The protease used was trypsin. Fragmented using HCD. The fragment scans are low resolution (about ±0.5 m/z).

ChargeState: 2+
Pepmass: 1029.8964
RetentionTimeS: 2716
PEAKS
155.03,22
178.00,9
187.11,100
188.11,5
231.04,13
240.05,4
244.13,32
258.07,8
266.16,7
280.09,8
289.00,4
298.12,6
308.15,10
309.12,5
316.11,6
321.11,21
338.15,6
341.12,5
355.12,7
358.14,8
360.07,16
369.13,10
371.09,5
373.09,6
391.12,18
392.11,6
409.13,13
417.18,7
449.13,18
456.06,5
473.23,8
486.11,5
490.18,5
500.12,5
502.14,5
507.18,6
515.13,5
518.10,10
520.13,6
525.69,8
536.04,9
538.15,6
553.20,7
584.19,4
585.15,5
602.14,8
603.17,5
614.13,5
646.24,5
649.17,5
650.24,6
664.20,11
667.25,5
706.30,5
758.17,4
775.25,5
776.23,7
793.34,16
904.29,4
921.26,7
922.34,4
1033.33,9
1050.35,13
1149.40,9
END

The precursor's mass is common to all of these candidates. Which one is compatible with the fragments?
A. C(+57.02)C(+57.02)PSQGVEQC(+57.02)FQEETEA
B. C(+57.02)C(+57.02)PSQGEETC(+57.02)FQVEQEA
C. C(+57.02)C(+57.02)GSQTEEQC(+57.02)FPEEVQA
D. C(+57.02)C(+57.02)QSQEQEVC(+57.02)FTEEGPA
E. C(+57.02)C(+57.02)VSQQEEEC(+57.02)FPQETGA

Answer D: C(+57.02)C(+57.02)QSQEQEVC(+57.02)FTEEGPA.

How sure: near certain
What each peak is:
187.11,y2
244.13,y3
321.11,b2
355.12,y4-H2O
373.09,y4
449.13,b3
502.14,y5
518.10,b4-H2O
536.04,b4
585.15,y6-H2O
646.24,b5-H2O
664.20,b5
775.25,b6-H2O
776.23,b6-NH3
793.34,b6
904.29,b7-NH3
921.26,b7
922.34,b7 M+1
1033.33,b8-NH3
1050.35,b8
1149.40,b9